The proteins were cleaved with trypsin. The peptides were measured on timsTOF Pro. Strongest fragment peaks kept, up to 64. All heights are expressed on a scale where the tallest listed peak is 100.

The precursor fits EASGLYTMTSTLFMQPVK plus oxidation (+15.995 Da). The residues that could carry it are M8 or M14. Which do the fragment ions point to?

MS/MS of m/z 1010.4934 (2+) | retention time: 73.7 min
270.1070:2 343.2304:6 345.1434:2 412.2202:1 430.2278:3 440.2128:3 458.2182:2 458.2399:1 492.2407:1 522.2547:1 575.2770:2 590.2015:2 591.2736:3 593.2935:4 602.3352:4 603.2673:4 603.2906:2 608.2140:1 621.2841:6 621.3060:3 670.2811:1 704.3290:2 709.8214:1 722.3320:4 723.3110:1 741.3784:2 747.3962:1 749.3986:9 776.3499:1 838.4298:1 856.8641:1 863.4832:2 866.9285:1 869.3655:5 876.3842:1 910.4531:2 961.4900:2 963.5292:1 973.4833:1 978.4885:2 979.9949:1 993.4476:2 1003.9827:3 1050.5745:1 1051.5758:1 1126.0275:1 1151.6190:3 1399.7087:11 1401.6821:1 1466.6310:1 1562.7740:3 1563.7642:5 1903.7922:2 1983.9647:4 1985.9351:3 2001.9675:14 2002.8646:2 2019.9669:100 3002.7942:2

y5 at 602.3352, y6 at 749.3986 and b8 at 869.3655 can be explained by M8 but not by M14. It is on M8, making the peptide EASGLYTM(+15.99)TSTLFMQPVK.

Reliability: confident
Matched peaks: 270.11 -> b3-H2O, 343.23 -> y3, 345.14 -> b4, 430.23 -> a5, 440.21 -> b5-H2O, 458.22 -> b5, 593.29 -> a6, 602.34 -> y5, 603.27 -> b6-H2O, 621.28 -> b6, 704.33 -> b7-H2O, 722.33 -> b7, 749.40 -> y6, 838.43 -> y14++, 866.93 -> y15++, 869.37 -> b8, 910.45 -> y16++, 963.53 -> y8, 978.49 -> prec-CH4SO++, 993.45 -> b10-CH4SO, 1050.57 -> y9, 1051.58 -> y9 13C, 1151.62 -> y10, 1399.71 -> y12, 1562.77 -> y13, 1563.76 -> y13 13C, 2019.97 -> prec